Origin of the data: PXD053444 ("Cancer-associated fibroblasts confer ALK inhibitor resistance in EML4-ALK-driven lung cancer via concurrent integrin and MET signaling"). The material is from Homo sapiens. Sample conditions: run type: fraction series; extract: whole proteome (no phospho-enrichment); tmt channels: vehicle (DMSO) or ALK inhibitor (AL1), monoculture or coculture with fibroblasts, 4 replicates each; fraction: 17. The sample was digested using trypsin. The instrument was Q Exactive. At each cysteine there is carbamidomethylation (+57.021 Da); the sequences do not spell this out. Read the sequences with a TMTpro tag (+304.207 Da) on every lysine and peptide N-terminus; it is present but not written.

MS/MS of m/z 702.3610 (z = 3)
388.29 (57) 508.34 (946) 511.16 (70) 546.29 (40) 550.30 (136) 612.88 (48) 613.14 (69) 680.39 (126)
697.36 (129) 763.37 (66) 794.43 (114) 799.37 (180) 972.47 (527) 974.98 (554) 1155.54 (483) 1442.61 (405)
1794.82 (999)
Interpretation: NMFTNQDRNGDGK - high
Cleavages seen: 6 of 12
Observed mass: 2104.061 Da
Fragment ions:
388.29 (57)[?] 508.34 (946)[y2] 511.16 (70)[?] 546.29 (40)[?] 550.30 (136)[b2] 612.88 (48)[?] 613.14 (69)[?] 680.39 (126)[y4]
697.36 (129)[b3] 763.37 (66)[?] 794.43 (114)[y5] 799.37 (180)[b11(2+)] 972.47 (527)[?] 974.98 (554)[?] 1155.54 (483)[b7] 1442.61 (405)[?]
1794.82 (999)[?]